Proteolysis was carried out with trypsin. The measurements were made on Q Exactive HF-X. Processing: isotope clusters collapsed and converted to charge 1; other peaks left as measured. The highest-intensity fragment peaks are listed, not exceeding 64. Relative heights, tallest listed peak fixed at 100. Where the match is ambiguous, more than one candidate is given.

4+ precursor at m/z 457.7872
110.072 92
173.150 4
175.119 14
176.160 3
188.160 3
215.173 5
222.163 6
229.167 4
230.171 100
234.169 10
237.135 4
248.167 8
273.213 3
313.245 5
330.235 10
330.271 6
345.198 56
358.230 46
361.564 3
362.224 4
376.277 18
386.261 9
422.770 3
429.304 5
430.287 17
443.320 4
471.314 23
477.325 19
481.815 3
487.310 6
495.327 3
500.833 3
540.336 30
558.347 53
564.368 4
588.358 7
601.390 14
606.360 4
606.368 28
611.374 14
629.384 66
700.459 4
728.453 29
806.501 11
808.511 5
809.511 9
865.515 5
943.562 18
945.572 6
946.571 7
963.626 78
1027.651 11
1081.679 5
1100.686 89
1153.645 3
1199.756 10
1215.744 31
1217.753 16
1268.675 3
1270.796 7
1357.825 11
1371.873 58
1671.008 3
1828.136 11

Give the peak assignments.
376.277,y(1)
477.325,y(2)
606.368,y(3)
963.626,y(4)
1100.686,y(5)
1199.756,y(6)
1270.796,y(7)
1357.825,y(8)
358.230,b(1)
471.314,b(2)
558.347,b(3)
629.384,b(4)
728.453,b(5)
865.515,b(6)
588.358,y(3)-H2O
540.336,b(3)-H2O
611.374,b(4)-H2O
330.235,a(1)
443.320,a(2)
601.390,a(4)
700.459,a(5)
1828.136,precursor
237.135,internal VH
487.310,internal K[TMT6plex]E
495.327,internal HK[TMT6plex]
110.072,imm H
230.171,whole tag

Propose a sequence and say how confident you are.
[TMT6plex]-QISAVHK[TMT6plex]ETK[TMT6plex], 0.99

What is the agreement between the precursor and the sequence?
Calc. m/z 457.7869, error +0.6 ppm.

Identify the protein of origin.
Coiled-coil domain-containing protein 93 (CCDC93, Q567U6), residues 507 to 516.